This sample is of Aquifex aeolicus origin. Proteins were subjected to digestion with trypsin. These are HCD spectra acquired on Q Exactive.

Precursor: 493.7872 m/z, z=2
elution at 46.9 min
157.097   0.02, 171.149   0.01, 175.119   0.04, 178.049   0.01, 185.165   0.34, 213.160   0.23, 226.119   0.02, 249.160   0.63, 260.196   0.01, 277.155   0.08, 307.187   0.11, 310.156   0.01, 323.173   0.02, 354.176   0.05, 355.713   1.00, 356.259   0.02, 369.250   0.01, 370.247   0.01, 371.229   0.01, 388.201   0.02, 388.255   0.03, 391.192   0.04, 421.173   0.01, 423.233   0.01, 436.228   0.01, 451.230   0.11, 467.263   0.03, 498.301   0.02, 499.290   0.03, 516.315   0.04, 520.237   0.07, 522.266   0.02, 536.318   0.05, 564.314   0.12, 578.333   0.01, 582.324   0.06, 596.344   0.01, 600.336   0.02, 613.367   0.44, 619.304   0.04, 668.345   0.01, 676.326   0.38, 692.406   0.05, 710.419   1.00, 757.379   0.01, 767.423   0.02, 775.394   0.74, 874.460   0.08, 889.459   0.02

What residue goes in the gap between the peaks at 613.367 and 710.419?
Delta = 97.052; match: proline (P) (residue mass 97.053).

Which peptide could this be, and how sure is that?
YLPPQQIK
Posterior probability: 99%

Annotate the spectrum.
226.12 internal-PQ | 249.16 a_2 | 260.20 y_2 | 277.16 b_2 | 307.19 y_5++ | 323.17 internal-PPQ | 354.18 internal-PQQ | 355.71 y_6++ | 370.25 y_3-H2O | 371.23 y_3-NH3 | 388.26 y_3 | 451.23 internal-PPQQ | 467.26 internal-PQQI | 498.30 y_4-H2O | 499.29 y_4-NH3 | 516.32 y_4 | 564.31 internal-PPQQI | 596.34 y_5-NH3 | 613.37 y_5 | 710.42 y_6
Probably co-isolated: IVVGVESER, 2+, precursor 494.28. Ions: 175.12 y_1 | 213.16 b_2 | 369.25 b_4 | 391.19 y_3 | 520.24 y_4 | 619.30 y_5 | 676.33 y_6 | 775.39 y_7 | 874.46 y_8